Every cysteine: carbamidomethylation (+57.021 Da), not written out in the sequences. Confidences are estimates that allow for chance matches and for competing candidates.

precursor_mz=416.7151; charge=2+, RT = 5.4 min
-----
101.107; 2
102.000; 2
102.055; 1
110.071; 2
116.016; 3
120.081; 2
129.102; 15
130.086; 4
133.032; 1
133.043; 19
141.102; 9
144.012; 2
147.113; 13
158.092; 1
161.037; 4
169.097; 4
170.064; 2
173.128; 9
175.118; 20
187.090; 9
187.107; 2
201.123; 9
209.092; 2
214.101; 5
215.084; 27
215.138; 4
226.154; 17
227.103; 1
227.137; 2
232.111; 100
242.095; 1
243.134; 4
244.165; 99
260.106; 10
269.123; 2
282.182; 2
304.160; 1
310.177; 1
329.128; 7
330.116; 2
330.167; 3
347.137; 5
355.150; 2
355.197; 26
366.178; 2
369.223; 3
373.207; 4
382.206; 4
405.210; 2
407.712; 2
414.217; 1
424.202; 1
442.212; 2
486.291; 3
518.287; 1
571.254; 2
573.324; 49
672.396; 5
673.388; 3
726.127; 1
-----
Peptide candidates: {"CVSLEPK": "firm, 99%"}
Mods: only the fixed ones
Theoretical neutral mass: 831.4160 Da
Precursor neutral mass: 831.416 Da
Residues the ladder does not order: none
Annotation:
imm(K) 101.107
imm(E) 102.055
y1-18 129.102
y1-17 130.086
a1 133.043
y1 147.113
int VS-18 169.097
int SL-28 173.128
int VS 187.107
int SL 201.123
int EP-18 209.092
int LE-28 215.138
y2-18 226.154
int EP 227.103
y2-17 227.137
a2 232.111
b2-18 242.095
int LE 243.134
y2 244.165
b2 260.106
b3-18 329.128
int SLE 330.167
b3 347.137
y3-18 355.197
y3 373.207
p-18^2 407.712
b4-18 442.212
y4 486.291
b5-18 571.254
y5 573.324
y6 672.396

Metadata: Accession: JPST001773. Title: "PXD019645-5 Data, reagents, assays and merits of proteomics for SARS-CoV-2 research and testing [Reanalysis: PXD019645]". Cleaved with trypsin. MS/MS acquired on Orbitrap Fusion Lumos.